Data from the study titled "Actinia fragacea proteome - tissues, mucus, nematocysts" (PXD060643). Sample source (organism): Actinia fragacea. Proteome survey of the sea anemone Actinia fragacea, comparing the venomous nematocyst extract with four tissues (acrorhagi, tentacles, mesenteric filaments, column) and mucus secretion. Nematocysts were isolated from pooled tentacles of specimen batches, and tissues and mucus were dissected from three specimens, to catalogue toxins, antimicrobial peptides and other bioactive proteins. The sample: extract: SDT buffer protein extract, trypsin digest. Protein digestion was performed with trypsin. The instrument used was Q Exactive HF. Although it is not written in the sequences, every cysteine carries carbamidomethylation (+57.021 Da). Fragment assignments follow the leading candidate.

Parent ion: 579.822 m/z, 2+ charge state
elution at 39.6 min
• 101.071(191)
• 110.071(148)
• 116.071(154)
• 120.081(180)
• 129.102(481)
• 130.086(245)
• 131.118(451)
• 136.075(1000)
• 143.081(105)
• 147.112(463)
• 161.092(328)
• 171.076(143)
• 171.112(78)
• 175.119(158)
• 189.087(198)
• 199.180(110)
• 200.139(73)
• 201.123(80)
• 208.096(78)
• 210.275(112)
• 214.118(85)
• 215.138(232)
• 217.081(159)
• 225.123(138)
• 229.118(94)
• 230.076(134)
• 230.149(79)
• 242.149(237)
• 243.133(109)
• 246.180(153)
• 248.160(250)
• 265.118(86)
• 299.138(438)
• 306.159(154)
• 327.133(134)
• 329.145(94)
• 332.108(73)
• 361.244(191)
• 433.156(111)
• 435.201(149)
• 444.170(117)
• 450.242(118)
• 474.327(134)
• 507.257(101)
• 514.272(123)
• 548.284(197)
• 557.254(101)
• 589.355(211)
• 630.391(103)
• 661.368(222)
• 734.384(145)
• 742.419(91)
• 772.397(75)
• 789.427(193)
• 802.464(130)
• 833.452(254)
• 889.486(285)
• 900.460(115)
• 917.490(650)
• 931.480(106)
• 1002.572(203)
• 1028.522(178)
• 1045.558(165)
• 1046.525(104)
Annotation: 147.11 y1 +K; 248.16 y2 +T; 361.24 y3 +L; 474.33 y4 +L; 589.36 y5 +D; 802.46 y7 +NV; 917.49 y8 +D; 1045.56 y9 +Q; 242.15 b2 +LQ; 129.10 y1-H2O; 130.09 y1-NH3; 230.15 y2-H2O; 900.46 y8-NH3; 450.24 y8-H2O++; 1028.52 y9-NH3; 514.27 y9-H2O++; 225.12 b2-NH3; 329.15 int. DNV; 444.17 int. DNVD; 101.07 immonium Q
Best candidate: LQDNVDLLTK 0.99
Chemical formula: C50H87N13O18
Explained intensity: 36%
Cleavages seen: 8 of 9
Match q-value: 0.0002
Measured neutral mass: 1157.629 Da
Stretches of unproven order: N4-V5